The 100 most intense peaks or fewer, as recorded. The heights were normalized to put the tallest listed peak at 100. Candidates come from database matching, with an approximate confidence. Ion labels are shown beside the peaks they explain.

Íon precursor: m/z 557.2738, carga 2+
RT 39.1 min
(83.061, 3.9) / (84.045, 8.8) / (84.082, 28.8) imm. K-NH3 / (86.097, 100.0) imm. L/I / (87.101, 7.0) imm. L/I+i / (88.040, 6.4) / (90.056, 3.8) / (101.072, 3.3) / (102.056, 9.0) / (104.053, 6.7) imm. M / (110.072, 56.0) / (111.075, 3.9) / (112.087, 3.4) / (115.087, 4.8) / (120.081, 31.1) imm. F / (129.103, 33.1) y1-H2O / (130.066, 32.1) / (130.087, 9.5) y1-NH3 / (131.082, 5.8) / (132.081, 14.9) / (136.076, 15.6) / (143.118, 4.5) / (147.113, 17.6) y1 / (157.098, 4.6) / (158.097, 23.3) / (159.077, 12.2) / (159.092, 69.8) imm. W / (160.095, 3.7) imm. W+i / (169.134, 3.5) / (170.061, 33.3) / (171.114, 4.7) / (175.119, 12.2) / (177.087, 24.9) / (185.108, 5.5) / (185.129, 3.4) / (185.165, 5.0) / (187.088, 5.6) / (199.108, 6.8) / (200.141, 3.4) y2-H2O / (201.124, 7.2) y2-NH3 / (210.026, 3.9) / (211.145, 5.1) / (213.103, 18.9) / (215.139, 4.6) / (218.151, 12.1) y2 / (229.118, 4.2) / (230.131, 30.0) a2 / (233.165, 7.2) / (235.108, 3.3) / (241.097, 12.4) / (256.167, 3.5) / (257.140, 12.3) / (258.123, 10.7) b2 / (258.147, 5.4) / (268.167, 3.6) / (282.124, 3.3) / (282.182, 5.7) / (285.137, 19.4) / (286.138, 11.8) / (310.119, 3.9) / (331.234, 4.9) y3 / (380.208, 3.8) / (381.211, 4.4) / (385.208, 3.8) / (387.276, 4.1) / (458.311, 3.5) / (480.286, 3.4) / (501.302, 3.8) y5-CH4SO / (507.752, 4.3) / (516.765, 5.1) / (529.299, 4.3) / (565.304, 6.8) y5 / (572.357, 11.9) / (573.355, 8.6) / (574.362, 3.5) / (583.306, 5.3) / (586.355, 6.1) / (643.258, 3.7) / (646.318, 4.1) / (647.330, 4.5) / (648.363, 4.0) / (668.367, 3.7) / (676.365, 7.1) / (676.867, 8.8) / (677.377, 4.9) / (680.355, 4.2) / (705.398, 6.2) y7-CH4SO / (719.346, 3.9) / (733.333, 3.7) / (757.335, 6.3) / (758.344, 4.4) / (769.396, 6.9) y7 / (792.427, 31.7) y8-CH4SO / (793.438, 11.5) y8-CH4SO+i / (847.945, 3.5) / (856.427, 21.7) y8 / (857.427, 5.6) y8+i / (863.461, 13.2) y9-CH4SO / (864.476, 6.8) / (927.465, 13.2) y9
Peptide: WASGFSM[Oxidation]LAK, probability 0.99
Error: +0.5 ppm
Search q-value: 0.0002
Residues whose order the peaks leave open: G4-F5, S6-M7

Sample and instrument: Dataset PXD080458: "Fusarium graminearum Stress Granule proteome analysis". Origin (species): Fusarium graminearum. Experimental condition: extract: stress granule-enriched fraction. The sample was digested using trypsin. Mass spectrometer: Q Exactive.